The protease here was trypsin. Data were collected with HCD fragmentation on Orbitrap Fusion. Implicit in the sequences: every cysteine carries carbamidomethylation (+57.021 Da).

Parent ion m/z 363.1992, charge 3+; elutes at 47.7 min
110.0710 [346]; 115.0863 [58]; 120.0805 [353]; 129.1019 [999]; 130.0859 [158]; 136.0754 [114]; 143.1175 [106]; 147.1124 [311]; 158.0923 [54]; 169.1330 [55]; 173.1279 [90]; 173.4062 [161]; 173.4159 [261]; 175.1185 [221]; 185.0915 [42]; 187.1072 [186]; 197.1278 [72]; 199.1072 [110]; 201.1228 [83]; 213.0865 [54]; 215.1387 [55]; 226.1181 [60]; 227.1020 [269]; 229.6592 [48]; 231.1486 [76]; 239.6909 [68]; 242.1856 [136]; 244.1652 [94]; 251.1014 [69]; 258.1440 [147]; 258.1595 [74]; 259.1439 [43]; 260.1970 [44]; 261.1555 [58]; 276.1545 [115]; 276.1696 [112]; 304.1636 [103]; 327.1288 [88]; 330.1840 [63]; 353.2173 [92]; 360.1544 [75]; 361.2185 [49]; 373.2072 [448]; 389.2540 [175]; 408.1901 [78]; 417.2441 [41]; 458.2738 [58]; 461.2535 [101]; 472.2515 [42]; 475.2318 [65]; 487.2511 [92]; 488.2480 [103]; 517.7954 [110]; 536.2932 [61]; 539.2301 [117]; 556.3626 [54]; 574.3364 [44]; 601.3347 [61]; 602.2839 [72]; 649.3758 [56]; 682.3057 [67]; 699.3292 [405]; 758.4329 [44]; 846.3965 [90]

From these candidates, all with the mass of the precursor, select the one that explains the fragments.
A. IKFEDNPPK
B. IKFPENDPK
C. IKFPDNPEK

C
Series b and y, matched ions: 6 for A, 7 for B and 10 for C.

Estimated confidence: 99%
Matched peaks:
120.0805	imm(F)
129.1019	y(1)-H2O
130.0859	y(1)-NH3
147.1124	y(1)
187.1072	y(3)^2+
242.1856	b(2)
258.1440	y(2)-H2O
276.1545	y(2)
327.1288	internal-PDN
360.1544	internal-FPD
373.2072	y(3)
389.2540	b(3)
487.2511	y(4)
488.2480	internal-KFPD
601.3347	b(5)
682.3057	y(6)-NH3
699.3292	y(6)
846.3965	y(7)